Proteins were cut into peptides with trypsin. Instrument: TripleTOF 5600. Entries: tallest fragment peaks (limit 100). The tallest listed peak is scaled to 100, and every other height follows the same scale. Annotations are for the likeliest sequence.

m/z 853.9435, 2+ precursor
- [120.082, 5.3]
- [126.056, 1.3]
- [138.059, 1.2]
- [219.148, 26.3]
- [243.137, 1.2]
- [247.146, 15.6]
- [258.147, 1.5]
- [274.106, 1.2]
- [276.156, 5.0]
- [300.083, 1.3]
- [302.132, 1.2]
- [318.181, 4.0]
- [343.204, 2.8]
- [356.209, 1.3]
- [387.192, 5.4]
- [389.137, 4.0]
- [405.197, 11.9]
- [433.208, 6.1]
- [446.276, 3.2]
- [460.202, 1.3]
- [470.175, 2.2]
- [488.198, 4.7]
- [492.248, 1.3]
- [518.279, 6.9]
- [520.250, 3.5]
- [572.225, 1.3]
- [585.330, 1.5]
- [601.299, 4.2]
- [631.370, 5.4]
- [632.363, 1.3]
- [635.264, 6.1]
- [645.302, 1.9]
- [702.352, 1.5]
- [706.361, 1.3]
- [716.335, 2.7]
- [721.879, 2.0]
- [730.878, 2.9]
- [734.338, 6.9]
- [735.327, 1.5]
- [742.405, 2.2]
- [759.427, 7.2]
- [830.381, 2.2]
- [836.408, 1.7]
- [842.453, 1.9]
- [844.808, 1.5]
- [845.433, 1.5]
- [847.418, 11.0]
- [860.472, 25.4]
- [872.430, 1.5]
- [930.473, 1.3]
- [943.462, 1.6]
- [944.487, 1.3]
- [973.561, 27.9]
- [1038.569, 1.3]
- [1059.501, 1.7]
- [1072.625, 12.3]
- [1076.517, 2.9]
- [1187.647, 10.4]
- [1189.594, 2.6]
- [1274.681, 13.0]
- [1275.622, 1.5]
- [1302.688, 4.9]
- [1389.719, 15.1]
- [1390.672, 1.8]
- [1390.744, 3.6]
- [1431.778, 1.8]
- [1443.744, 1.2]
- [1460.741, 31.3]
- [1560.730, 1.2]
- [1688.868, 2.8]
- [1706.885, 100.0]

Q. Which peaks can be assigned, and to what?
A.
| m/z | ion |
|---|---|
| 120.082 | imm F |
| 219.148 | a2 |
| 247.146 | b2 |
| 258.147 | y2-H2O |
| 276.156 | y2 |
| 302.132 | SDV internal |
| 318.181 | b3 |
| 387.192 | y3-H2O |
| 405.197 | y3 |
| 433.208 | b4 |
| 492.248 | a5 |
| 518.279 | y4 |
| 520.250 | b5 |
| 585.330 | y10-H2O^2+ |
| 631.370 | y5 |
| 635.264 | b6 |
| 716.335 | b7-H2O |
| 721.879 | y13-H2O^2+ |
| 730.878 | y13^2+ |
| 734.338 | b7 |
| 742.405 | y6-NH3 |
| 759.427 | y6 |
| 842.453 | y7-H2O |
| 845.433 | prec-NH3^2+ |
| 847.418 | b8 |
| 860.472 | y7 |
| 930.473 | b9-H2O |
| 973.561 | y8 |
| 1059.501 | b10-NH3 |
| 1072.625 | y9 |
| 1076.517 | b10 |
| 1187.647 | y10 |
| 1189.594 | b11 |
| 1274.681 | y11 |
| 1302.688 | b12 |
| 1389.719 | y12 |
| 1443.744 | y13-NH3 |
| 1460.741 | y13 |
| 1706.885 | prec |

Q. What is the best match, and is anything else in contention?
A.
1) FVADSDVITQLLEEK (0.99)

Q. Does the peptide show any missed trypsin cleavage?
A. There are none.